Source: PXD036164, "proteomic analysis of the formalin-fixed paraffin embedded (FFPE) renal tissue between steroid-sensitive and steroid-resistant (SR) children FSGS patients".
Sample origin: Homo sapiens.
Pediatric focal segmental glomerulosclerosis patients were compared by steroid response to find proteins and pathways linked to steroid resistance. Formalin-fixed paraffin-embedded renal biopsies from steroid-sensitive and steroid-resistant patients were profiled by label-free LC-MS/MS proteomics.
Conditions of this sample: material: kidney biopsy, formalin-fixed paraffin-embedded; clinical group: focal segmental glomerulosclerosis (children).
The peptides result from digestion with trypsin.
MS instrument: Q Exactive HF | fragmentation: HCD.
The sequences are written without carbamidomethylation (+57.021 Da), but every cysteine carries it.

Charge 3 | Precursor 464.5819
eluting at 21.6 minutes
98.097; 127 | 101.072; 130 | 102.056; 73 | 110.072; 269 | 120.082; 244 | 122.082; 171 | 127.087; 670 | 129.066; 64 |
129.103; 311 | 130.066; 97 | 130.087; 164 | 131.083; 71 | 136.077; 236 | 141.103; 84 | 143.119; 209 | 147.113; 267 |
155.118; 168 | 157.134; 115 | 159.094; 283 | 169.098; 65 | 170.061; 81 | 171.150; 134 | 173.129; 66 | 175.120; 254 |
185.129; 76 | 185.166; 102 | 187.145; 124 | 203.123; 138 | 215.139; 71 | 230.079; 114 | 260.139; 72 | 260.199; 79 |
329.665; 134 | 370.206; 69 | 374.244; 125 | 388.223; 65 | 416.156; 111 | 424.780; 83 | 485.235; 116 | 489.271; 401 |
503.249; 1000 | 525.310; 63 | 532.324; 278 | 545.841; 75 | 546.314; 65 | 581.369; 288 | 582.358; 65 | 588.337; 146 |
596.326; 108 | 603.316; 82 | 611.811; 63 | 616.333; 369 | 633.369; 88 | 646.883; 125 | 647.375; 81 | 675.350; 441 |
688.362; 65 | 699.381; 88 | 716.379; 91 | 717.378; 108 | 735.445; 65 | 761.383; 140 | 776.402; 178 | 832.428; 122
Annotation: y1 +K at 147.113; y2 +L at 260.199; y3 +N at 374.244; y4 +D at 489.271; y5 +W at 675.350; y6 +T at 776.402; b4 at 388.223; b5 +D at 503.249; b6 +L at 616.333; b7 +T at 717.378; y1-H2O at 129.103; y1-NH3 at 130.087; y5-NH3++ at 329.665; b4-H2O at 370.206; b5-H2O at 485.235; b7-H2O at 699.381; a6 at 588.337; internal WDN at 416.156; imm. W at 159.094
Proposed sequence: K(+14.02)SASDLTWDNLK
Assignment confidence: strong, 90%
Mass error: +10.5 ppm; Matched intensity: 43%; Backbone bonds with an ion: 8 of 11; Stretches of unproven order: K1-S4